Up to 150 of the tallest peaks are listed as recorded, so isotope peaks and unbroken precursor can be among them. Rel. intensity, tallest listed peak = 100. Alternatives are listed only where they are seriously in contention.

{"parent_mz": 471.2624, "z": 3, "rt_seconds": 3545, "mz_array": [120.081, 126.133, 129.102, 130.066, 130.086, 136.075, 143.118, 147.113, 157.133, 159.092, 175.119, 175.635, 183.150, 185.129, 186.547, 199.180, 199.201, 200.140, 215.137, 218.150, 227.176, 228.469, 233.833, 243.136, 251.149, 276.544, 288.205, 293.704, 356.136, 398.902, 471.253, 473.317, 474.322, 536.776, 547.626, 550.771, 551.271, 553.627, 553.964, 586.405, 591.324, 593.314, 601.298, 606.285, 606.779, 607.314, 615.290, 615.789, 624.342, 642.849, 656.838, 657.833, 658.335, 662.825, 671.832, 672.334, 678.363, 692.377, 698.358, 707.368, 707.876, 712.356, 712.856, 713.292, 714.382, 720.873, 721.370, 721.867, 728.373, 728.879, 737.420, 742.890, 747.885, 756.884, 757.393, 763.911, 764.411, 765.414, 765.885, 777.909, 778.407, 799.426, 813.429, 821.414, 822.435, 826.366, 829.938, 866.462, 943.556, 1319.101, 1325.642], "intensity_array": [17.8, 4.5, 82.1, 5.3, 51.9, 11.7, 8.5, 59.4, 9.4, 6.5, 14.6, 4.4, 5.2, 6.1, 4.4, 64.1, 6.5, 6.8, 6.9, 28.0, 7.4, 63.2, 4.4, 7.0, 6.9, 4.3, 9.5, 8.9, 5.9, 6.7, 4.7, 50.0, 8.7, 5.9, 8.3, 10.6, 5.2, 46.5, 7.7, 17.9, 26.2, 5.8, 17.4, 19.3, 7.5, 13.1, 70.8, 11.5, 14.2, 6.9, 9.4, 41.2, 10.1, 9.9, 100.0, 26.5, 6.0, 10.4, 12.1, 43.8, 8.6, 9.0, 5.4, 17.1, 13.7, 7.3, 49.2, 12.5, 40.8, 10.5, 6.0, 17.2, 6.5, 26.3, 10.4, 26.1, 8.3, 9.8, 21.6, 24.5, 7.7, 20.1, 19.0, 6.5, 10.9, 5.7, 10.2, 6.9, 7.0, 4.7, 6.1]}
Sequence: MSHLEDILGKLR
Probability: 90%
Molecular formula: C61H106N18O18S; Mass error: +0.0 ppm; Explained intensity: 10%; Backbone bonds with an ion: 7 of 11; Protein match: SUN domain-containing protein 1 (SUN1, O94901); Observed mass: 1410.765 Da; Order taken from the database: M1-H3, E5-D6, G9-K10
Peak assignments: y1 (175.119) | y2 (288.205) | y4 (473.317) | y5 (586.405) | y5^2 (293.704) | y8 (943.556) | b3 (356.136) | b6 (713.292) | b7 (826.366) | y3-NH3^2 (200.140) | y4 M+1 (474.322)

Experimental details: Taxon: Homo sapiens. The sample: strain: HEK-293T; material: nuclear extract; extract: mNeonGreen-Trap immunoprecipitation. enzyme=trypsin. Tandem mass spectra were obtained on Orbitrap Exploris 480 by means of HCD fragmentation.